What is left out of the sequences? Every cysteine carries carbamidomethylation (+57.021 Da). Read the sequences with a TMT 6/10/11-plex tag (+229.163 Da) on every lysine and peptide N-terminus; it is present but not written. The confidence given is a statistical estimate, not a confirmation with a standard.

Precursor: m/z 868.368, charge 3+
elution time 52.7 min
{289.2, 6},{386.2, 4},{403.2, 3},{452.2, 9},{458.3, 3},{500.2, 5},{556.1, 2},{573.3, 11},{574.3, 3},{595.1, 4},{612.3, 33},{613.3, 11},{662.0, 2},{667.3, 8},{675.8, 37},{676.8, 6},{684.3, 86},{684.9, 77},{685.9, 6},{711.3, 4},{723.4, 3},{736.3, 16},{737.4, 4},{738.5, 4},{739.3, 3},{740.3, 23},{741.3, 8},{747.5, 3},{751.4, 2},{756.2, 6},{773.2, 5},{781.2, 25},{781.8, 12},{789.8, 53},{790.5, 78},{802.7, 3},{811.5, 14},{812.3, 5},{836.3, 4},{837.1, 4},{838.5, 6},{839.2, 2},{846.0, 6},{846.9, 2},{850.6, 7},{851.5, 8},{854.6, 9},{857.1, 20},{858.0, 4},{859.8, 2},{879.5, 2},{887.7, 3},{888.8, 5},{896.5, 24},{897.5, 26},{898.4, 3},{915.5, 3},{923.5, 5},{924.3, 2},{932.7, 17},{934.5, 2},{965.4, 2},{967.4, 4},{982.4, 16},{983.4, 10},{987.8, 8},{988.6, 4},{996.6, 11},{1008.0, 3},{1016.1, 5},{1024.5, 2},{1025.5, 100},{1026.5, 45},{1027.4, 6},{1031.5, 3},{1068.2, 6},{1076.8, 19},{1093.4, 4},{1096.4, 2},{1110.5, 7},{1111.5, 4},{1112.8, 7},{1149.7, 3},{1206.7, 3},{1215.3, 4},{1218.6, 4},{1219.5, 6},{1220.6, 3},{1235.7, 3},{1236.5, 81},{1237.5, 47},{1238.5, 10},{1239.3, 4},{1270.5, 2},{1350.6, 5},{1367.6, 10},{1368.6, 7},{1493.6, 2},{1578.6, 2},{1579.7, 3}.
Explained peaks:
| m/z | ion |
|---|---|
| 289.2 | y2 |
| 452.2 | y3 |
| 612.3 | y4 |
| 740.3 | y5 |
| 982.4 | y8 |
| 1110.5 | y9 |
| 1270.5 | y10 |
| 1367.6 | y11 |
| 684.3 | y11^2+ |
| 1578.6 | y13 |
| 789.8 | y13^2+ |
| 854.6 | y14^2+ |
| 934.5 | y15^2+ |
| 1016.1 | y16^2+ |
| 458.3 | b2 |
| 573.3 | b3 |
| 736.3 | b4 |
| 896.5 | b5 |
| 1025.5 | b6 |
| 1236.5 | b8 |
| 667.3 | b9^2+ |
| 1493.6 | b10 |
| 747.5 | b10^2+ |
| 932.7 | b14^2+ |
| 996.6 | b15^2+ |
| 1076.8 | b16^2+ |
| 965.4 | y8-NH3 |
| 1350.6 | y11-NH3 |
| 1218.6 | b8-H2O |
| 1219.5 | b8-NH3 |
| 811.5 | b11^2+ or y6 |
| 574.3 | b3 isotope |
| 613.3 | y4 isotope |
| 737.4 | b4 isotope |
| 983.4 | y8 isotope |
| 1026.5 | b6 isotope |
| 1111.5 | y9 isotope |
| 1220.6 | b8-NH3 isotope |
| 1237.5 | b8 isotope |
| 1368.6 | y11 isotope |
| 1579.7 | y13 isotope |
Leading candidate: DIDYCEPNPCQNGAQCYNR
Estimated confidence: 0.99
Mods: only the fixed ones; Chemical formula: C103[13C]4H160N31[15N]O38S3; Monoisotopic mass: 2602.0838 Da; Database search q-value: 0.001; Protein match: Protein jagged-1 (JAG1, P78504); Position in protein: 525-543; Protein's organism: Homo sapiens; Cleavage: one end was not made by the enzyme

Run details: Taxonomy: Homo sapiens. Sample details: fraction: 5. Digestion: trypsin. Tandem mass spectra were obtained on Orbitrap Fusion Lumos by means of CID fragmentation. The fragment scans are low resolution (about ±0.5 m/z).